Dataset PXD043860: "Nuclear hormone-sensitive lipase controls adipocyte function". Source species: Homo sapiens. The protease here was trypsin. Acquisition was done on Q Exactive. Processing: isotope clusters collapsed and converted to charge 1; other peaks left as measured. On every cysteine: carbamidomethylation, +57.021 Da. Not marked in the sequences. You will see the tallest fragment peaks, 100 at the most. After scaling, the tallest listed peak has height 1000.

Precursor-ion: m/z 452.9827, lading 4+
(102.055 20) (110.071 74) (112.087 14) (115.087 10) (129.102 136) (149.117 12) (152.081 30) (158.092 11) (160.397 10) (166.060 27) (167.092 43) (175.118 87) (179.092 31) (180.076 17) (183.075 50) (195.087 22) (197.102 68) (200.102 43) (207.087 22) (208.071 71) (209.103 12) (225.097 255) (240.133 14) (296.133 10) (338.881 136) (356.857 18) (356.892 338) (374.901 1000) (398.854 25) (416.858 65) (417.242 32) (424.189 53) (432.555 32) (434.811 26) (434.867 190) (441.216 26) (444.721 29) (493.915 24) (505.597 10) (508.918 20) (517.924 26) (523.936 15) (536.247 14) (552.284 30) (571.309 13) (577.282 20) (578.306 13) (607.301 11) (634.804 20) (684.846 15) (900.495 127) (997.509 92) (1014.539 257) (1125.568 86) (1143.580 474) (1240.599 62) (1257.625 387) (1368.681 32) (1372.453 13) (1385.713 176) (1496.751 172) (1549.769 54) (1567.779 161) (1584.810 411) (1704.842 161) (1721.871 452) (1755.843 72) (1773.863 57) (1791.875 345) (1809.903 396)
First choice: SHAQKNENARQQLER
Chance of being right: 0.99
Mods: none
Molecular formula: C72H121N29O26
Cleavages seen: 10 of 14
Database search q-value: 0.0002
From protein: Myosin-9 (MYH9, P35579)
Observed mass: 1807.902 Da
Annotation: y9 at 1143.580 | y14 at 1721.871 | y13 at 1584.810 | y10 at 1257.625 | y8 at 1014.539 | b2 at 225.097 | y11 at 1385.713 | y12-NH3 at 1496.751 | y13-NH3 at 1567.779 | y14-NH3 at 1704.842 | y7 at 900.495 | y8-NH3 at 997.509 | y1 at 175.118 | y9-H2O at 1125.568 | imm(H) at 110.071 | a2 at 197.102 | y10-NH3 at 1240.599 | b4 at 424.189 | internal AQ at 200.102 | y11-NH3 at 1368.681 | y3 at 417.242 | b5 at 552.284 | b2-H2O at 207.087 | imm(E) at 102.055 | y11-NH3++ at 684.846 | imm(R-NH3) at 112.087 | internal HA at 209.103 | y1-NH3 at 158.092 | b3 at 296.133